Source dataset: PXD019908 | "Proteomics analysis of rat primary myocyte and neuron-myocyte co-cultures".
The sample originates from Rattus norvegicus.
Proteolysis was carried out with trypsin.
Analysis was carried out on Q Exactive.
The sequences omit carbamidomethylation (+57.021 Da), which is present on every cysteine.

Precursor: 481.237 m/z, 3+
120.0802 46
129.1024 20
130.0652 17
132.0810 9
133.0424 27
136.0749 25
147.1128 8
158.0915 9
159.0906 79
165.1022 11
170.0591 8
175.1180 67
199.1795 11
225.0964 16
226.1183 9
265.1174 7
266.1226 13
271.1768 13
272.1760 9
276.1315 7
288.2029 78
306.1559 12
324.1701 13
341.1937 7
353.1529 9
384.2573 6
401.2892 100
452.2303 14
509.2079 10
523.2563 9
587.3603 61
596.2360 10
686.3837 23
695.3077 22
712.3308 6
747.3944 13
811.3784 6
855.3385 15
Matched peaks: y1 at 175.12, y2 at 288.20, y3 at 401.29, y4 at 587.36, y5 at 747.39, b3 at 324.17, b4 at 452.23, b5 at 523.26, b7 at 695.31, b8 at 855.34, y1-NH3 at 158.09, y2-NH3 at 271.18, y3-NH3 at 384.26, b3-H2O at 306.16, int. SH at 225.10, int. HQ at 266.12, int. SHQ at 353.15, imm C(cam) at 133.04, imm W at 159.09
Candidate peptides:
1. VSHQAGDCWLIR, 99%
Elemental formula: C62H96N20O18S
Matched intensity: 70%
Cleavages seen: 8 of 11
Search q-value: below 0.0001
Source protein: Major vault protein (Mvp, Q62667)
Protein positions: 349-360
Protein's organism: Rattus norvegicus